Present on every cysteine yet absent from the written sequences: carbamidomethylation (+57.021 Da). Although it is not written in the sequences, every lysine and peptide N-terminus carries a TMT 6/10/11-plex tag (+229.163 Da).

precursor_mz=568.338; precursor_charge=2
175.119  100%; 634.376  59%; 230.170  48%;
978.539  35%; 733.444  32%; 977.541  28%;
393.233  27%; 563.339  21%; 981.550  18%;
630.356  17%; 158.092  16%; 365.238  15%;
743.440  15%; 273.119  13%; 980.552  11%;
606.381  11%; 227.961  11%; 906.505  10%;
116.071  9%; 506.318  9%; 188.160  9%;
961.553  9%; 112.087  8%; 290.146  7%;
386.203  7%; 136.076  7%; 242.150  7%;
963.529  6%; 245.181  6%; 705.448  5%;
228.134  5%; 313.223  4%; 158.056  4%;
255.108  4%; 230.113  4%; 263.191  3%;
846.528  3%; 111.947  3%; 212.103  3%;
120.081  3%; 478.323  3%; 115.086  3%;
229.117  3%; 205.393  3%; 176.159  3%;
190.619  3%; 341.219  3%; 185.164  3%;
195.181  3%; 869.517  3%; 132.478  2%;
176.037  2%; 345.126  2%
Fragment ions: 112.087 (immonium R-NH3) | 136.076 (immonium Y) | 158.092 (y(1)-NH3) | 175.119 (y(1)) | 228.134 (internal GAV) | 229.117 (internal LD) | 230.170 (cleaved tag) | 242.150 (internal IGA) | 273.119 (y(2)-NH3) | 290.146 (y(2)) | 341.219 (internal IGAV) | 365.238 (a(1)) | 386.203 (y(3)-NH3) | 393.233 (b(1)) | 478.323 (a(2)) | 506.318 (b(2)) | 563.339 (b(3)) | 606.381 (a(4)) | 630.356 (y(6)) | 634.376 (b(4)) | 705.448 (a(5)) | 733.444 (b(5)) | 743.440 (y(7)) | 846.528 (b(6)) | 961.553 (b(7))
Top hit: YIGAVLDR (99%)
Calculated monoisotopic mass: 1134.6600 Da; Backbone bonds with an ion: 7 of 7; Protein match: Glutamate synthase [NADH] (Glts, M9NFH8); Position in protein: 425-432; Order taken from the database: none

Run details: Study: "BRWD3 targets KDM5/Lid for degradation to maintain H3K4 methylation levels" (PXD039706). The sample analysed here came from Drosophila melanogaster. Sample details: material: embryos; time: 18-24 h after egg laying; extract: anti-HA immunoprecipitation; mixed conditions: BRWD3-HA IP and Oregon-R control IP, 3 replicates each. Proteins were cut into peptides with trypsin. Which instrument and fragmentation? Orbitrap Fusion and HCD.